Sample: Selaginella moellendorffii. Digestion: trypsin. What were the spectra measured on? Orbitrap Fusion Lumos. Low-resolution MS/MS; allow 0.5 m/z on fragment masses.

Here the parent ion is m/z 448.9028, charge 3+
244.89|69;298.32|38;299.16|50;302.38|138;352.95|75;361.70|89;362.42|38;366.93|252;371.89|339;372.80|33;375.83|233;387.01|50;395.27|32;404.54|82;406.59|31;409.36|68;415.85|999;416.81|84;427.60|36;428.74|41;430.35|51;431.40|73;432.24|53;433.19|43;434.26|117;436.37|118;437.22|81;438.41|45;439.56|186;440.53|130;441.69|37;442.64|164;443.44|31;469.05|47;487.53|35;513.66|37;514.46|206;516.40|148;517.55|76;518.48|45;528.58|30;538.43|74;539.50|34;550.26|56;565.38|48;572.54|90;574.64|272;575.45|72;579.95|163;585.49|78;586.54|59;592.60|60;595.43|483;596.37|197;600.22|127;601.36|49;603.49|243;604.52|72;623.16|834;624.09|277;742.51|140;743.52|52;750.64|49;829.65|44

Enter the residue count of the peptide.
It contains 11 residues.

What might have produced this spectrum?
YRPVSFGEYVK [0.99]

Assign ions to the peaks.
- y(5), 595.43
- y(6)^2, 371.89
- b(6)-H2O^2, 366.93
- b(5), 603.49
- b(6)^2, 375.83
- y(5) 13C, 596.37
- b(4), 516.40
- y(6), 742.51
- b(5)^2, 302.38
- b(10)^2, 600.22
- b(7)^2, 404.54
- y(4), 538.43
- b(5) 13C, 604.52
- y(3), 409.36
- y(6) 13C, 743.52
- b(6), 750.64
- y(7), 829.65
- y(5)^2, 298.32
- y(4) 13C, 539.50